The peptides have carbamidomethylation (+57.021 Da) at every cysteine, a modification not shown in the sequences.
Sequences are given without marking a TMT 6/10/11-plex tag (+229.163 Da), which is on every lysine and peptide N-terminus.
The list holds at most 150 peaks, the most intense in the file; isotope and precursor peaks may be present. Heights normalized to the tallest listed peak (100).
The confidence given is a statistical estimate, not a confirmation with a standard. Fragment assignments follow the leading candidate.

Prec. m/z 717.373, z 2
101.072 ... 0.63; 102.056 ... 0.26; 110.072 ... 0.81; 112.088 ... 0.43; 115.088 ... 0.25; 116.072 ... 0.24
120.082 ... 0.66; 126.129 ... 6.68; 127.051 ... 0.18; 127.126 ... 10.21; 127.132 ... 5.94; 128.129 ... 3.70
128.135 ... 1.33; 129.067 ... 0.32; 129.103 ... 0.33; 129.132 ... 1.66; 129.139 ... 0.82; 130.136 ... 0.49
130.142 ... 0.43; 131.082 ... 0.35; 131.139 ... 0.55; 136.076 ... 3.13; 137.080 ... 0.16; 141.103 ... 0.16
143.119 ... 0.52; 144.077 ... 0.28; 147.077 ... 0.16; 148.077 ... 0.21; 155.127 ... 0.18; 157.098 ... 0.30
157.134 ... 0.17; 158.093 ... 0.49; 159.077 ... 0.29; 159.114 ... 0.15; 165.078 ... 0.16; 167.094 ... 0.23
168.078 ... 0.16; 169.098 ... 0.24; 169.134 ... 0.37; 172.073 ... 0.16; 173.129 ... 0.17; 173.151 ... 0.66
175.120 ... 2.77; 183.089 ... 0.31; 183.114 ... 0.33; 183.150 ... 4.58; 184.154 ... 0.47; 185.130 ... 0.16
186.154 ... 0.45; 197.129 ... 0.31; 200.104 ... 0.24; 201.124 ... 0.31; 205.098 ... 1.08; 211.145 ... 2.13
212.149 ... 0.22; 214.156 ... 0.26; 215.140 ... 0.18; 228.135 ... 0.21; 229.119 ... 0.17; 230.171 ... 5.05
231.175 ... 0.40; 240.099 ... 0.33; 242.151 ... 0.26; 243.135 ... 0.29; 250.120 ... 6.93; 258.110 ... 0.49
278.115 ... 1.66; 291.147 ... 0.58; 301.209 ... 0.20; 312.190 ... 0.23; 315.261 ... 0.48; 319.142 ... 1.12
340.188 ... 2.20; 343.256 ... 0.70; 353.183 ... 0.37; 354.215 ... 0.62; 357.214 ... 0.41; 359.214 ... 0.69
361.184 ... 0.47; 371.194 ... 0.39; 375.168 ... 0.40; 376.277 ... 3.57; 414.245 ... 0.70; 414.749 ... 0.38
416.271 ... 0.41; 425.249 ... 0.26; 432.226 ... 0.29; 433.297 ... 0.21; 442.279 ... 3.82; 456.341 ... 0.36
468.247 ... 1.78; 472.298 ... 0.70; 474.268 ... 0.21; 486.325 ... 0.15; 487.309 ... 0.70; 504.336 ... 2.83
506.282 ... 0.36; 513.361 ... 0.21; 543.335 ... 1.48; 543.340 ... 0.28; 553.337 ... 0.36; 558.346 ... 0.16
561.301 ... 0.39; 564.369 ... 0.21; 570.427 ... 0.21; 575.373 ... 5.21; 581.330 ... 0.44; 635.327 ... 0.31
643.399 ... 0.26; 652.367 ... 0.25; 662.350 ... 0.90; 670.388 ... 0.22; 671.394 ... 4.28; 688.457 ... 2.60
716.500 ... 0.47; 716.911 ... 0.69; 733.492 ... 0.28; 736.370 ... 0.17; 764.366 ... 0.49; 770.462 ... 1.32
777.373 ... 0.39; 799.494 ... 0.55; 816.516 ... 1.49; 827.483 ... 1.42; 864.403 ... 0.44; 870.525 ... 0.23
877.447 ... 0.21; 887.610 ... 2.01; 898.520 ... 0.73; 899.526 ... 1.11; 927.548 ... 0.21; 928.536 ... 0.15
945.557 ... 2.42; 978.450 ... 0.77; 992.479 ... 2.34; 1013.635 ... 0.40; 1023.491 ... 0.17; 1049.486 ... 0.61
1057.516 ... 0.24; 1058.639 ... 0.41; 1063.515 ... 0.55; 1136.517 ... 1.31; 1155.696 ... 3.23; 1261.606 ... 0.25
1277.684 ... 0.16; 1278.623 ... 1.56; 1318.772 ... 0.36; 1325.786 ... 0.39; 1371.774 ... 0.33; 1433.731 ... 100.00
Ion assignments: {"175.12": "y1+", "442.28": "y4+", "670.39": "y6+", "1057.52": "y9+", "506.28": "b2+", "635.33": "b3+", "764.37": "b4+", "877.45": "b5+", "992.48": "b6+", "1063.52": "b7+", "158.09": "y1-NH3+", "354.22": "y3-NH3+", "425.25": "y4-NH3+", "652.37": "y6-H2O+", "736.37": "a4+", "102.06": "immonium E", "112.09": "immonium R-NH3", "120.08": "immonium F", "230.17": "whole tag", "126.13": "reporter ion", "127.13": "reporter ion", "127.13": "reporter ion", "128.13": "reporter ion", "128.14": "reporter ion", "129.13": "reporter ion", "129.14": "reporter ion", "130.14": "reporter ion", "130.14": "reporter ion", "131.14": "reporter ion", "231.18": "whole tag isotope"}
Best hit: FEEELDAPVR
Probability: 0.60
Next best: n/a

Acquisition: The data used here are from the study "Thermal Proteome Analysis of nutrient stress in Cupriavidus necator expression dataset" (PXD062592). Organism: Cupriavidus necator H16. Enzyme used for proteolysis: trypsin. MS/MS acquired on Q Exactive. These are deconvoluted peaks, so an ion of higher charge, the precursor included, can appear at its 1+ m/z.